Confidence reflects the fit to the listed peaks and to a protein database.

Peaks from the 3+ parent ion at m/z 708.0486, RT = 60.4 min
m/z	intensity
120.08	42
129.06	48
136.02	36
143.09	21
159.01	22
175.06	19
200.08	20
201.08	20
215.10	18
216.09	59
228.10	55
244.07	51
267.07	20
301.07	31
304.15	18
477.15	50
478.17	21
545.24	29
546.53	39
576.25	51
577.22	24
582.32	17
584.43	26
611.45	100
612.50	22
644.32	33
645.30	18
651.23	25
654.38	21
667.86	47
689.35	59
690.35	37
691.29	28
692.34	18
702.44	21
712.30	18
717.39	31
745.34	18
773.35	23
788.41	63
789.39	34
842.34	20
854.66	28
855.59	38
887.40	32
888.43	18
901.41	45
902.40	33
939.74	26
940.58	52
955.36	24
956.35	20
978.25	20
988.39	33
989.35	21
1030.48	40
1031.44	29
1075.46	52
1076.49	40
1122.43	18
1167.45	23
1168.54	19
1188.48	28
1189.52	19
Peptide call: D[Carbamidomethyl]AGLGKNEIHEIVLVGGSTR
Chance of being right: 45%
Competing matches: [Carbamidomethyl]-DAGLGKNEIHEIVLVGGSTR, 20%; DAGLGKNE[Carbamidomethyl]IHEIVLVGGSTR, 5%
Precursor neutral mass: 2121.124 Da
Peak identities (first sequence): 175.06: y1, 216.09: a2, 244.07: b2, 301.07: b3, 477.15: y5, 546.53: b10²⁺, 576.25: y6, 577.22: y6+i, 582.32: b6-NH3, 584.43: y11²⁺, 611.45: b11²⁺, 667.86: b12²⁺, 689.35: y7, 717.39: b13²⁺, 788.41: y8, 789.39: y8+i, 842.34: b8, 901.41: y9, 902.40: y9+i, 955.36: b9, 1030.48: y10, 1031.44: y10+i, 1167.45: y11, 1168.54: y11+i

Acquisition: This sample is of Exaiptasia diaphana origin. Sample details: material: host tissue fraction (symbionts removed). The digestion used trypsin. MS/MS on Orbitrap Fusion Lumos, fragmentation by HCD. Fragment tolerance: 0.5 m/z.